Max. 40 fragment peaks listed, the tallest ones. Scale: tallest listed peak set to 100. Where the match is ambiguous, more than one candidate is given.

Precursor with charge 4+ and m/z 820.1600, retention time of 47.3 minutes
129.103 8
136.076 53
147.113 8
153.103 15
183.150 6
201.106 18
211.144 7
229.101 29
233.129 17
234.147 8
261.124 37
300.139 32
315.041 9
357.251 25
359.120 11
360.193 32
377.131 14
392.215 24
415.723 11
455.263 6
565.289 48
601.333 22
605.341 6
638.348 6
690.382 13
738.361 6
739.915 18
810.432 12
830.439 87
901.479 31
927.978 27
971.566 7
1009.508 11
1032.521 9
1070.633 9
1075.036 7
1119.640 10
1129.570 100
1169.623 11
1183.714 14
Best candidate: PYVPMRPGVATPLVSSSDYMPMAPQNVSASK (90%)
Mods: none
Elemental formula: C144H229N37O44S3
Calculated monoisotopic mass: 3276.5981 Da
Precursor mass error: +3.9 ppm
Matched intensity: 82%
Backbone bonds with an ion: 14 of 30
Protein match: Insulin receptor substrate 4 (IRS4, O14654)
Protein positions: 699-729
Taxon: Homo sapiens
Stretches of unproven order: P1-Y2, P4-T11, P12-L13, S15-D18, P24-V27, S28-A29
Peak identities: 1129.570 = y11, 830.439 = y8, 136.076 = Imm-Y, 565.289 = y11^2, 261.124 = b2, 360.193 = b3, 300.139 = internal PMA, 901.479 = y9, 229.101 = internal PM, 927.978 = b18^2, 392.215 = y4, 201.106 = internal PM-CO, 739.915 = b14^2, 233.129 = a2, 377.131 = internal SSSD, 690.382 = b13^2, 1009.508 = b19^2, 1169.623 = b11, 415.723 = y8^2, 1032.521 = y10, 147.113 = y1, 129.103 = y1-H2O, 234.147 = y2, 1075.036 = b20^2, 211.144 = internal PL, 638.348 = internal PMRPGV, 183.150 = internal PL-CO

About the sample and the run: In terms of species, the sample is from Homo sapiens. The data were collected using HCD fragmentation.